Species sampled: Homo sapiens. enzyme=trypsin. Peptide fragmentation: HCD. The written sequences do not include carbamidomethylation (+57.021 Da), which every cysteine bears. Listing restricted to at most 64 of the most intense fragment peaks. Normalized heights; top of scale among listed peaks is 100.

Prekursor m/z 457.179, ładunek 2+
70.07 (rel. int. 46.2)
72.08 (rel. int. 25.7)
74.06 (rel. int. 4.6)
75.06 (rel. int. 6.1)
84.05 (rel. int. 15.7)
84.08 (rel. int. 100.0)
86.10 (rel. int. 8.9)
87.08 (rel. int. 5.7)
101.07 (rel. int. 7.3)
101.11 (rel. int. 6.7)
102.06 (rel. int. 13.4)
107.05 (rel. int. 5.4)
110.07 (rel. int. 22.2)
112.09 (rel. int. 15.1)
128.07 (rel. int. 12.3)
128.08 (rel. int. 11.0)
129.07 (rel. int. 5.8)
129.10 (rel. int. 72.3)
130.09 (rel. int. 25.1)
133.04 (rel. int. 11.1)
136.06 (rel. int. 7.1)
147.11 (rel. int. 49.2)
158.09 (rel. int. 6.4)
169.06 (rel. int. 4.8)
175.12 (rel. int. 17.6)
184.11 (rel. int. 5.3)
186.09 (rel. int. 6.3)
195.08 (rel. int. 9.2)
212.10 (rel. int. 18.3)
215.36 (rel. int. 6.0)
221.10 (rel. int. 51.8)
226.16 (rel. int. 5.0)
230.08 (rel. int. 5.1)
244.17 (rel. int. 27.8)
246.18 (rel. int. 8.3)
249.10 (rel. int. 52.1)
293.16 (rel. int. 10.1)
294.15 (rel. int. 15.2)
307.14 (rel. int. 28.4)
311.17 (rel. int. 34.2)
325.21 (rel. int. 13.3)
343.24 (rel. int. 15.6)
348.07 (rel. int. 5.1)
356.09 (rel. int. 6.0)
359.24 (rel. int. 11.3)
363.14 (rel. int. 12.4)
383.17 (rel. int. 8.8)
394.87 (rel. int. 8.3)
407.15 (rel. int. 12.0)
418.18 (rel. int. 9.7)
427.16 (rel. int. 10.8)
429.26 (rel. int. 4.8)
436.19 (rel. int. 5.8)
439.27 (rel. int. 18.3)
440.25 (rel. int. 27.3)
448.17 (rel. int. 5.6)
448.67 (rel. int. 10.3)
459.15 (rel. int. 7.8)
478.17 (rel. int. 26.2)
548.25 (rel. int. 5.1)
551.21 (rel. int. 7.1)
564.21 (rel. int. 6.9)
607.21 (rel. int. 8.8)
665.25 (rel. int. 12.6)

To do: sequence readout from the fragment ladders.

The precursor ion (m/z 457.179, charge 2+) has a neutral mass of 912.343 Da.

y series read C-terminus first; origin at water plus a proton (19.018):
y1 147.11: +128.09 = K
y2 307.14: +160.03 = C(+57.02)
y3 436.19: +129.05 = E
y4 551.21: +115.02 = D
Last y -> MH+ (whole peptide): 362.14 = a gap, not read here

Here is the b series, read from the N-terminus and starting from a proton (1.007):
b2 249.10: +248.09 = perhaps M(+15.99) + T (order unknown)
b3 363.14: +114.04 = N
b4 478.17: +115.03 = D
b5 607.21: +129.04 = E
What remains between the final b ion and the whole peptide (MH+, less water)? 288.13 = perhaps C(+57.02) + K (order unknown)

The steps fix (248.09 Da)NDECK, where a mass stands for residues that they leave open.

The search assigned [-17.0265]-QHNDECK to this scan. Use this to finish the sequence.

[-17.0265]-QH accounts for the 248.09 gap (calc. 248.091).
Its calculated mass is 912.340 Da, and the precursor gives 912.343.

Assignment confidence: 99%
Peak labels:
84.05: a1
84.08: immonium K-NH3
101.07: immonium Q
101.11: immonium K
102.06: immonium E
110.07: immonium H
129.10: y1-H2O
130.09: y1-NH3
133.04: immonium C(cam)
147.11: y1
221.10: a2
249.10: b2
307.14: y2
363.14: b3
418.18: y3-H2O
436.19: y3
448.17: precursor-H2O++
448.67: precursor-NH3++
478.17: b4
551.21: y4
607.21: b5